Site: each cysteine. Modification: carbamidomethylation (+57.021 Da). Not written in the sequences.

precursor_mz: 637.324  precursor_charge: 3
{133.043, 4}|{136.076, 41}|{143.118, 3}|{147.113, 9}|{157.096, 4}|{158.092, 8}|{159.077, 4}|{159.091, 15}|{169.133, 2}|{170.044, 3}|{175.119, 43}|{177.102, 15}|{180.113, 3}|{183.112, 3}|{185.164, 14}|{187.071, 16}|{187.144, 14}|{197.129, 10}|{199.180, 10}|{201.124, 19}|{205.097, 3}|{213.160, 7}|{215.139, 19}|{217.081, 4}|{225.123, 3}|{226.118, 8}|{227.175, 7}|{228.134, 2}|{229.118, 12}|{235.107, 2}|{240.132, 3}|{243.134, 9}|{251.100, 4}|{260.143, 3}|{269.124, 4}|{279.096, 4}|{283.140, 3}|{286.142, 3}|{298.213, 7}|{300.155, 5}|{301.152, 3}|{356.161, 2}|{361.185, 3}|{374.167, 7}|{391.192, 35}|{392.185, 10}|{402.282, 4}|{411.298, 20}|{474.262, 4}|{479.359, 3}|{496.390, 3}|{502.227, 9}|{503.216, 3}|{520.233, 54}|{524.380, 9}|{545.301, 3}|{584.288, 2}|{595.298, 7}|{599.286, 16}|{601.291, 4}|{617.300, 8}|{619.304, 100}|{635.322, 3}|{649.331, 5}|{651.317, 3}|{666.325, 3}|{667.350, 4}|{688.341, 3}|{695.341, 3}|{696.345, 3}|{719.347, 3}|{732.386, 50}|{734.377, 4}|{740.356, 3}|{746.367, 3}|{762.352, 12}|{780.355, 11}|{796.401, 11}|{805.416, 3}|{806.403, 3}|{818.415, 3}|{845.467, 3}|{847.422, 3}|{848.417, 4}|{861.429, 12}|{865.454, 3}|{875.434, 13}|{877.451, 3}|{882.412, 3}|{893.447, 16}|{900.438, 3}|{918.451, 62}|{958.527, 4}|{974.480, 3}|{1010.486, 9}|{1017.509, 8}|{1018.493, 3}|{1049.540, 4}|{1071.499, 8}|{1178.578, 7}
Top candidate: ELMKDYLVGEIVESER
Probability correct: 0.99
Other contenders: none in contention
Formula: C83H136N20O29S
Calculated mass: 1908.9503 Da
Intensity explained: 68%
Bond coverage: 11 of 15
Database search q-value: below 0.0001
Protein match: Cytochrome b5 (DPMN_174108, A0A9D4IHK1)
Taxon: Dreissena polymorpha
Neutral mass: 1908.950 Da
Order not fixed by the main ion series: E1-L2, M3-D5, S14-E15
Peak assignments:
Imm-Y	136.076
int(VG)	157.096
y_1-NH3	158.092
int(GE-CO)	159.077
y_1	175.119
int(LV-CO)	185.164
int(GE)	187.071
int(VE-CO)	201.124
int(LV)	213.160
a_2	215.139
int(ES)	217.081
b_2-H2O	225.123
int(VE)	229.118
b_2	243.134
int(DY-CO)	251.100
int(MK)	260.143
int(DY)	279.096
int(GEI)	300.155
y_5-H2O++	301.152
b_3-H2O	356.161
y_3-NH3	374.167
y_3	391.192
y_4-H2O	502.227
y_4-NH3	503.216
y_4	520.233
b_5-H2O	599.286
y_5-H2O	601.291
b_5	617.300
y_5	619.304
y_12-NH3++	696.345
y_6	732.386
b_6-H2O	762.352
b_6	780.355
y_7	861.429
b_7-H2O	875.434
b_7	893.447
y_8-H2O	900.438
y_8	918.451
y_9	1017.509
b_9	1049.540
b_10	1178.578

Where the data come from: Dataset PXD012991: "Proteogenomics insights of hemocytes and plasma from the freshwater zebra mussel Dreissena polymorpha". In terms of species, the sample is from Dreissena polymorpha. Peptides were generated by digestion with trypsin. MS/MS acquired on Q Exactive.